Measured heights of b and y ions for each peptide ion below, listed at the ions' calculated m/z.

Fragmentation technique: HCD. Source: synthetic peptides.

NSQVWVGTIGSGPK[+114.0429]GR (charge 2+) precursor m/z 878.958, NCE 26
[232.140, 70] y2
[330.141, 240] b3
[429.209, 320] b4
[615.289, 260] b5
[628.353, 120] y5
[664.857, 70] y12^2
[714.357, 310] b6
[772.406, 580] y7
[778.421, 110] y14^2
[821.937, 80] y15^2
[872.426, 60] b8
[885.490, 170] y8
[985.510, 70] b9
[986.538, 200] y9
[1043.559, 1000] y10
[1142.628, 420] y11
[1328.707, 500] y12
[1427.775, 90] y13

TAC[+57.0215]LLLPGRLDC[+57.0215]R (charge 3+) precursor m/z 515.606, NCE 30
[173.092, 170] b2
[175.119, 30] y1
[333.123, 100] b3
[335.150, 410] y2
[437.222, 250] y7^2
[446.207, 30] b4
[493.764, 270] y8^2
[550.306, 720] y9^2
[606.848, 580] y10^2
[686.863, 1000] y11^2
[722.382, 120] y12^2
[873.436, 10] y7

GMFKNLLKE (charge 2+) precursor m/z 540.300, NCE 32
[148.060, 240] y1
[189.069, 250] b2
[276.155, 1000] y2
[336.138, 110] b3
[372.734, 120] y6^2
[389.239, 160] y3
[446.269, 320] y7^2
[464.233, 90] b4
[502.324, 90] y4
[511.789, 110] y8^2
[578.276, 230] b5
[616.366, 630] y5
[691.360, 730] b6
[744.461, 630] y6
[804.444, 570] b7
[891.530, 550] y7
[1022.570, 30] y8